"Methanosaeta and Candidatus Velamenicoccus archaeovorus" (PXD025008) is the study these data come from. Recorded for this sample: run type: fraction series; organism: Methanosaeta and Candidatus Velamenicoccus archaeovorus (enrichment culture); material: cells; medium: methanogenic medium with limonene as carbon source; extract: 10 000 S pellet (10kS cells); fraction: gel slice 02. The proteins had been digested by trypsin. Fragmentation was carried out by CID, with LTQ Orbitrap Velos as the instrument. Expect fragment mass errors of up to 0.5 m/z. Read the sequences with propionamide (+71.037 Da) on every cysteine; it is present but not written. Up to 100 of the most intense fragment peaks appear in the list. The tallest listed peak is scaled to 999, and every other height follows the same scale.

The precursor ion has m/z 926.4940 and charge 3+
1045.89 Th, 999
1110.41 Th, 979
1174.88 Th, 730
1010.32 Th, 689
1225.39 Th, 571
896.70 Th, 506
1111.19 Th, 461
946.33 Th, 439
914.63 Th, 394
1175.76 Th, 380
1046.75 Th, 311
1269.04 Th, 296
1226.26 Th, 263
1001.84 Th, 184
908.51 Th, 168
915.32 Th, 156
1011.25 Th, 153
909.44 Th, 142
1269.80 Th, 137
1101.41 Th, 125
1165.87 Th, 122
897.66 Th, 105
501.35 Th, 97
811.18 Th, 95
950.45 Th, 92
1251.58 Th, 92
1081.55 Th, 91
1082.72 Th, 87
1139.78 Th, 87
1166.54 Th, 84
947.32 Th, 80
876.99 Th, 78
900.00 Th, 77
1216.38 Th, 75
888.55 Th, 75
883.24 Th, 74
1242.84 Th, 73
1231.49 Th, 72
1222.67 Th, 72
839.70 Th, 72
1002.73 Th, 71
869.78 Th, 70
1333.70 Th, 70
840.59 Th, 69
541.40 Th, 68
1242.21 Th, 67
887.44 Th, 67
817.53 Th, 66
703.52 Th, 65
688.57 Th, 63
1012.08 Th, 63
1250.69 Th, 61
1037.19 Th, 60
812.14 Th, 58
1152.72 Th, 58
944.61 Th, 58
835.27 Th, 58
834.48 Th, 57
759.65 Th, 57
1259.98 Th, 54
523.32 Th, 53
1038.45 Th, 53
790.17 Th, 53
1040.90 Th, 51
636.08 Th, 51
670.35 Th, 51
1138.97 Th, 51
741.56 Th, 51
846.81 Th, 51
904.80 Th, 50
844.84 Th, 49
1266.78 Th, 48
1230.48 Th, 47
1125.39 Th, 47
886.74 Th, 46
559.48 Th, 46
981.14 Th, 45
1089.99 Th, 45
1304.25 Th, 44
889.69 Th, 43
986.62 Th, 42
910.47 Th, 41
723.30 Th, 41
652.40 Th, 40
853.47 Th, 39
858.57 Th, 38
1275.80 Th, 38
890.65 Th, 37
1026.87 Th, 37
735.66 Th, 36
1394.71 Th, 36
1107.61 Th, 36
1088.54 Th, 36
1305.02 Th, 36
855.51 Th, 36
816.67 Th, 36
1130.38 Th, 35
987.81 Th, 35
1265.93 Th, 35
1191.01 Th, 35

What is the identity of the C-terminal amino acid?
Lysine (K)

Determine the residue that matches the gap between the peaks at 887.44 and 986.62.
The residue matching the gap of 99.18 is valine (V), residue mass 99.07.

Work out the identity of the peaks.
501.35	y5
703.52	y7
887.44	b9
896.70	y17(2+)
908.51	b18-H2O(2+)
944.61	y9
946.33	y18(2+)
986.62	b10
1010.32	y19(2+)
1045.89	y20(2+)
1081.55	y10
1110.41	y21(2+)
1152.72	y11
1165.87	b23-H2O(2+) or y22-H2O(2+)
1174.88	y22(2+) or b23(2+)
1225.39	y23(2+)
1269.04	y24(2+)
1394.71	y13

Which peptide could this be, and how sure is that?
1. LGASTEEAQVNVAIEIAHQISDALLGK - 99%

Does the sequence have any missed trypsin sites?
No missed sites.